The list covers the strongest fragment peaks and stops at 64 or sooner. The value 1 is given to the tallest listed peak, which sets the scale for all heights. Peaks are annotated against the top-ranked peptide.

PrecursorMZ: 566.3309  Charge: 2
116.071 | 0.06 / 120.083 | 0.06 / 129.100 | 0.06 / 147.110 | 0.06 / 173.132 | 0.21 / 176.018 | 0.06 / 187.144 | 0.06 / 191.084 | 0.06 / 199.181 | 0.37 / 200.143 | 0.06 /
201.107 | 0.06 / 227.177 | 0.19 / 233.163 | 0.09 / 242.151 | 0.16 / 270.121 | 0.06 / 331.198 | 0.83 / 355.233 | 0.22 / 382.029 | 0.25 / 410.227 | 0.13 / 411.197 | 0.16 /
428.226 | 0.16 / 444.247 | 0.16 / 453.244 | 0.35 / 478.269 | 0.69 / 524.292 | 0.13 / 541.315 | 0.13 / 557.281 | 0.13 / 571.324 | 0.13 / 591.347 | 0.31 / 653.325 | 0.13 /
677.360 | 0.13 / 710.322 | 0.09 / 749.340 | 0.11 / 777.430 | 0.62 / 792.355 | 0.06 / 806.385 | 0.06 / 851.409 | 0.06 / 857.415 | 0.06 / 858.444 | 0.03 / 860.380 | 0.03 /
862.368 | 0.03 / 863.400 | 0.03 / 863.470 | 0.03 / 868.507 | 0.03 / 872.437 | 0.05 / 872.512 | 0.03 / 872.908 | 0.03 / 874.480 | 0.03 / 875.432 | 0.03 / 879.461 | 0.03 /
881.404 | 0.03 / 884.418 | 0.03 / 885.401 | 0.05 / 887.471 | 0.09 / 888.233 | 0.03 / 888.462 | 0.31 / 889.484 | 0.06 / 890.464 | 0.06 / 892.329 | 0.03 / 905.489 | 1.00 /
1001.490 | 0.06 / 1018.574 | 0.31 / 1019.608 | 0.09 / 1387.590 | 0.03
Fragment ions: 147.11 [y(1)], 331.20 [y(3)], 478.27 [y(4)], 591.35 [y(5)], 777.43 [y(6)], 905.49 [y(7)], 453.24 [y(7)^2+], 1018.57 [y(8)], 227.18 [b(2)], 355.23 [b(3)], 541.32 [b(4)], 887.47 [y(7)-H2O], 888.46 [y(7)-NH3], 444.25 [y(7)-H2O^2+], 524.29 [b(4)-NH3], 199.18 [a(2)], 242.15 [internal LQ], 120.08 [imm. F]
Putative peptide: ILQWIFPSK
Estimated probability: 99%
Modified residues: none
Theoretical neutral mass: 1130.6488 Da
Backbone bonds with an ion: 7 of 8
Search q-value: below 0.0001

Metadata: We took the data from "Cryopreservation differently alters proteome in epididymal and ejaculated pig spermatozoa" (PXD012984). Organism of origin: Sus scrofa domesticus. The digest was prepared with trypsin. Analysis was carried out on TripleTOF 5600.